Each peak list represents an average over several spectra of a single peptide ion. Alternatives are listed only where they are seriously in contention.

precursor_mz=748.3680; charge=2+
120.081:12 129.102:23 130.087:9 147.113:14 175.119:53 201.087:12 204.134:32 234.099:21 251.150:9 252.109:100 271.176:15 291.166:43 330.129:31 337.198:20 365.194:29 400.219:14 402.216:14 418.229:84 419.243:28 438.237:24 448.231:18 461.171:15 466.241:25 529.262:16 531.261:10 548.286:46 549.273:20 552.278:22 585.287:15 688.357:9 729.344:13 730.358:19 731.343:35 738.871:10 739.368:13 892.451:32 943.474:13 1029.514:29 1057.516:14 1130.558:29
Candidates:
  GGHLTHGSPVN[Deamidated]FSGK | secure, 99%
Modified residues: deamidation on N11
Chemical formula: C65H98N20O21
Calculated mass: 1494.7215 Da
Stretches of unproven order: G1-H3, H6-V10
Peak labels:
- 120.081: immonium F
- 129.102: y1-H2O
- 130.087: y1-NH3
- 147.113: y1
- 204.134: y2
- 234.099: b3-H2O
- 251.150: int HL
- 252.109: b3
- 291.166: y3
- 337.198: a4
- 365.194: b4
- 438.237: y4
- 448.231: b5-H2O
- 466.241: b5
- 585.287: b6-H2O
- 729.344: b8-H2O
- 739.368: parent-H2O 2+
- 943.474: b10

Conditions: Source organism: Escherichia coli. Fragmentation technique: HCD.